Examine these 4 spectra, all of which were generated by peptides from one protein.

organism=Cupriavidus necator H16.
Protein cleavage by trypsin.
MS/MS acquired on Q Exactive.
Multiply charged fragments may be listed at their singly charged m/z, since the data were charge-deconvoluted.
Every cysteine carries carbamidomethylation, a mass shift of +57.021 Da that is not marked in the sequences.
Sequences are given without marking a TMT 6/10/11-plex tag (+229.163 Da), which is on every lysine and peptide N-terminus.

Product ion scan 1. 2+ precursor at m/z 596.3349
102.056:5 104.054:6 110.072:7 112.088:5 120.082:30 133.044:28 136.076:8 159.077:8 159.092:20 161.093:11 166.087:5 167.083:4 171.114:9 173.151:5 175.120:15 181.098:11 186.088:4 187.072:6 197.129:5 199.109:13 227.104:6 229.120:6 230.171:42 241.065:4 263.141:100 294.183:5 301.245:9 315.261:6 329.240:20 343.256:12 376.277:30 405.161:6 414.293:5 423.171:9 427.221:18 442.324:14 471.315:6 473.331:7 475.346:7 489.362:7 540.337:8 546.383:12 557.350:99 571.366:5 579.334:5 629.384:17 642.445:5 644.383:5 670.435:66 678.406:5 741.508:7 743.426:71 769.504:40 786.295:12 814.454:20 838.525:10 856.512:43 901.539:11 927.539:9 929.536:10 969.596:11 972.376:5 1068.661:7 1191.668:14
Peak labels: 120.082: imm. F | 133.044: imm. C(cam) | 166.087: y1 | 230.171: cleaved tag | 263.141: y2 | 301.245: a1 | 329.240: b1 | 405.161: y3-H2O | 423.171: y3 | 442.324: b2 | 557.350: b3 | 642.445: a4 | 670.435: b4 | 741.508: a5 | 769.504: b5 | 901.539: a6 | 929.536: b6 | 1191.668: prec
Candidates, best first:
1) VIDLVCPF [99%]

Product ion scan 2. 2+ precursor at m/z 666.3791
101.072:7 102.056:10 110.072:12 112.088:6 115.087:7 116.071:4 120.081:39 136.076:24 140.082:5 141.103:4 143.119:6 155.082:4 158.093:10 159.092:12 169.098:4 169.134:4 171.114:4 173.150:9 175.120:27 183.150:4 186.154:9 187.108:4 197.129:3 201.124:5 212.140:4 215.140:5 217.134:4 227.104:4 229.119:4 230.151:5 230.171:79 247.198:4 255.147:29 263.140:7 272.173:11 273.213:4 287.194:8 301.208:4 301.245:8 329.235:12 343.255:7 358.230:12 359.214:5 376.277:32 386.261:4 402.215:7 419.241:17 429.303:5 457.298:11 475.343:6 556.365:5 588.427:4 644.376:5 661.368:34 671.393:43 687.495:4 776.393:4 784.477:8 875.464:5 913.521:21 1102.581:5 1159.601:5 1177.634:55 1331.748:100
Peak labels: 102.056: imm. E | 112.088: imm. R-NH3 | 120.081: imm. F | 158.093: y1-NH3 | 175.120: y1 | 230.171: cleaved tag | 255.147: y2-NH3 | 272.173: y2 | 287.194: b1 | 358.230: b2 | 402.215: y3-NH3 | 419.241: y3 | 429.303: a3 | 457.298: b3 | 556.365: b4 | 661.368: y5 | 671.393: b5 | 776.393: y6 | 784.477: b6 | 875.464: y7 | 913.521: b7 | 1331.748: prec
Candidates, best first:
1) GAVVDIEFPR [99%]

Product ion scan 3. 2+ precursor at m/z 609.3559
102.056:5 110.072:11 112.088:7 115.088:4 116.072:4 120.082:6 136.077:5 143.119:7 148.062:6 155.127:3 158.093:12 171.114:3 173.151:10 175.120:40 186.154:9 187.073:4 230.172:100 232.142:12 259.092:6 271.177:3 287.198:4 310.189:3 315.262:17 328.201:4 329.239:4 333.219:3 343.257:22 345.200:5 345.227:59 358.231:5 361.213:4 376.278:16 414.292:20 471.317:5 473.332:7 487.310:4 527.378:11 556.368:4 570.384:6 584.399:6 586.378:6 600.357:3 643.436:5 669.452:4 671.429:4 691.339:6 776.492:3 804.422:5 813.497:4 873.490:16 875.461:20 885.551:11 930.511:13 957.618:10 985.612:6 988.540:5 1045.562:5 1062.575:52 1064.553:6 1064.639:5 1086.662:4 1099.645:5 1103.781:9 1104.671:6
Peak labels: 112.088: imm. R-NH3 | 158.093: y1-NH3 | 175.120: y1 | 230.172: cleaved tag | 271.177: y2-NH3 | 315.262: a1 | 328.201: y3-NH3 | 343.257: b1 | 345.227: y3 | 414.292: b2 | 527.378: b3 | 584.399: b4 | 600.357: prec-H2O²⁺ | 643.436: a5 | 671.429: b5 | 691.339: y7 | 804.422: y8 | 873.490: b7 | 875.461: y9 | 930.511: b8
Candidates, best first:
1) IALGSSDGLR [99%]

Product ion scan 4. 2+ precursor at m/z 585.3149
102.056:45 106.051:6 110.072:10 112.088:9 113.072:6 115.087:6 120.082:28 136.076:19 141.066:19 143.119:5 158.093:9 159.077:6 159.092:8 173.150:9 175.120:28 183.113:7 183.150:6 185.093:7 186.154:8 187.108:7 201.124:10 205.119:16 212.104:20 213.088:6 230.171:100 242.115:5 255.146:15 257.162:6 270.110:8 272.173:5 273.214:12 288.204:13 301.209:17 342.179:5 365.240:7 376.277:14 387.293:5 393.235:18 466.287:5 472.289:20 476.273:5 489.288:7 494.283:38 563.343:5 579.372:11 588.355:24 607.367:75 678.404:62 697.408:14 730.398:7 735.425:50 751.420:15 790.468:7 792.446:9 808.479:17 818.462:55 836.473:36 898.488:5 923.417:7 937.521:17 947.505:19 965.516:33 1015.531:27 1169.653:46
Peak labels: 102.056: imm. E | 106.051: y1 | 136.076: imm. Y | 141.066: internal GT-H2O | 159.077: internal GT | 187.108: y2-H2O | 205.119: y2 | 230.171: cleaved tag | 365.240: a1 | 393.235: b1 | 466.287: a2 | 476.273: b2-H2O | 494.283: b2 | 579.372: a3 | 607.367: b3 | 678.404: b4 | 735.425: b5 | 808.479: a6 | 818.462: b6-H2O | 836.473: b6 | 937.521: a7 | 947.505: b7-H2O | 965.516: b7
Candidates, best first:
1) YTLAGTEVS [99%]

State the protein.
ATP synthase subunit beta (atpD, Q0K5M7).

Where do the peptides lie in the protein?
GAVVDIEFPR (11-20), IALGSSDGLR (61-70), VIDLVCPF (139-146), YTLAGTEVS (254-262).

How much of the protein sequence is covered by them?
Residues covered: 37; residues in the protein: 467; coverage: 8%.